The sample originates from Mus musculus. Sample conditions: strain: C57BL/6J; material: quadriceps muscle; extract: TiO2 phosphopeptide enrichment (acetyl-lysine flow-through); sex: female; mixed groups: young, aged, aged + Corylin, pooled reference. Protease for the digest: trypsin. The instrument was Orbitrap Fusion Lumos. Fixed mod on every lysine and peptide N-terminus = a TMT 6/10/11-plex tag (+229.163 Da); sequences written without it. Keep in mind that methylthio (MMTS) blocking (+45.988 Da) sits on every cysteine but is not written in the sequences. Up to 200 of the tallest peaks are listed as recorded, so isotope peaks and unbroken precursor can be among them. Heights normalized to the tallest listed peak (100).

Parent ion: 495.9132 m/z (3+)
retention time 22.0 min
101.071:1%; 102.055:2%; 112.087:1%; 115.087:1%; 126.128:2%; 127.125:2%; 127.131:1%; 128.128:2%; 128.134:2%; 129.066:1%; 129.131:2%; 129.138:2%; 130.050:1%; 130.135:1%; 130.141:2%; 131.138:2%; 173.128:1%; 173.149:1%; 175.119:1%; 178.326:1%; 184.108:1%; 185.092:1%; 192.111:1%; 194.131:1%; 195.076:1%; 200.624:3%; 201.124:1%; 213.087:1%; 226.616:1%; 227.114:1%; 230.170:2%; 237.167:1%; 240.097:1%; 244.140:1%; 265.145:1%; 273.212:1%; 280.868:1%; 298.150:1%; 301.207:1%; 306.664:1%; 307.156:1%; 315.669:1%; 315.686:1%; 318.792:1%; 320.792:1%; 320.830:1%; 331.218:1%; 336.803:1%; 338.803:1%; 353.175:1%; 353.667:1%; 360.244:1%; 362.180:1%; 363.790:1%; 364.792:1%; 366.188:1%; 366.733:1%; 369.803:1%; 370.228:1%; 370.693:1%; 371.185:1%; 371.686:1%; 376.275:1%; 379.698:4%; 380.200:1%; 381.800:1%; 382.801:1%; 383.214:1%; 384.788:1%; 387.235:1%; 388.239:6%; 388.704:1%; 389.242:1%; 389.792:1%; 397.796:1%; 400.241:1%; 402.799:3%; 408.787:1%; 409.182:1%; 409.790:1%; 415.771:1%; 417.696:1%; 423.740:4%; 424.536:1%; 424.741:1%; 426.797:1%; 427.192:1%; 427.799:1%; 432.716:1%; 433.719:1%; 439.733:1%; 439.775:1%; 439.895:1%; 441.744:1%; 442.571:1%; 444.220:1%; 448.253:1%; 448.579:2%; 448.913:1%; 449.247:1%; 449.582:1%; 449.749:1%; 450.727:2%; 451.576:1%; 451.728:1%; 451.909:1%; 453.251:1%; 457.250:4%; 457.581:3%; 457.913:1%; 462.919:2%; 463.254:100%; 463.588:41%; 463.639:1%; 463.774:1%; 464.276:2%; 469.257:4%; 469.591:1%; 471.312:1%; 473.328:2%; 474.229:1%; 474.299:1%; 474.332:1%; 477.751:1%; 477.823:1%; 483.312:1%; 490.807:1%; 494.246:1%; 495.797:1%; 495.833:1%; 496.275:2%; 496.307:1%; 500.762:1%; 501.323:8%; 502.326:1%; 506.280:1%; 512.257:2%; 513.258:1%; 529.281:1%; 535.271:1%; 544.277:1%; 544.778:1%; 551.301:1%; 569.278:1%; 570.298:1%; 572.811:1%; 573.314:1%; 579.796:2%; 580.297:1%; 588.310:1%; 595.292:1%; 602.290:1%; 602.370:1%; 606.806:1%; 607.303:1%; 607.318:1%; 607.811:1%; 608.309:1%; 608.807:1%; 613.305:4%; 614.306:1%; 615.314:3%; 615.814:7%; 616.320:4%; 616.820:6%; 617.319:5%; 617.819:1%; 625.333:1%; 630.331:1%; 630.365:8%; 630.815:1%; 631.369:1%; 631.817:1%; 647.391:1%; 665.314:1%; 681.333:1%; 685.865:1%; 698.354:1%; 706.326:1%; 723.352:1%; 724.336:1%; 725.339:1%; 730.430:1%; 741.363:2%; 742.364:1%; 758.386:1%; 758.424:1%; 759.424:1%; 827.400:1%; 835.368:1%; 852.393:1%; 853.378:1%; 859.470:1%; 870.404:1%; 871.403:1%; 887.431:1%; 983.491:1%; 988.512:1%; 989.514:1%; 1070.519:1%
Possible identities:
1. ASLEQTERS(ph)R [high]
PTMs: phosphorylation on S9; Formula: C54[13C]4H102N18[15N]O24P; Calculated monoisotopic mass: 1484.7187 Da; Precursor mass error: -0.6 ppm; Bond coverage: 9 of 9; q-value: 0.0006; Taxon: Mus musculus; Observed mass: 1484.718 Da; Order not shown by the fragments: none
What each peak is: 101.07 is imm(Q), 102.06 is imm(E), 112.09 is imm(R-NH3), 126.13 is reporter, 127.13 is reporter, 127.13 is reporter, 128.13 is reporter, 128.13 is reporter, 129.13 is reporter, 129.14 is reporter, 130.14 is reporter, 130.14 is reporter, 131.14 is reporter, 173.13 is SL-CO internal, 175.12 is y(1), 200.62 is y(3)-H3PO4++, 201.12 is SL internal, 230.17 is cleaved tag, 244.14 is y(2)-H3PO4, 265.15 is y(4)-H3PO4++, 273.21 is a(1), 301.21 is b(1), 315.67 is y(5)-H3PO4++, 360.24 is a(2), 370.23 is b(2)-H2O, 379.70 is y(6)-H3PO4++, 380.20 is y(6)-H3PO4++ M+1, 388.24 is b(2), 389.24 is b(2) M+1, 400.24 is y(3)-H3PO4, 444.22 is y(7)-H3PO4++, 463.25 is precursor-H3PO4+++, 463.59 is precursor-H3PO4+++ M+1, 473.33 is a(3), 474.33 is a(3) M+1, 483.31 is b(3)-H2O, 500.76 is y(8)-H3PO4++, 501.32 is b(3), 502.33 is b(3) M+1, 529.28 is y(4)-H3PO4, 544.28 is y(9)-H3PO4++, 544.78 is y(9)-H3PO4++ M+1, 572.81 is b(8)++, 573.31 is b(8)++ M+1, 602.37 is a(4), 607.32 is b(9)-H3PO4++, 630.33 is y(5)-H3PO4, 630.37 is b(4), 631.37 is b(4) M+1, 730.43 is a(5), 758.39 is y(6)-H3PO4, 758.42 is b(5), 759.42 is b(5) M+1, 859.47 is b(6), 887.43 is y(7)-H3PO4, 988.51 is b(7), 989.51 is b(7) M+1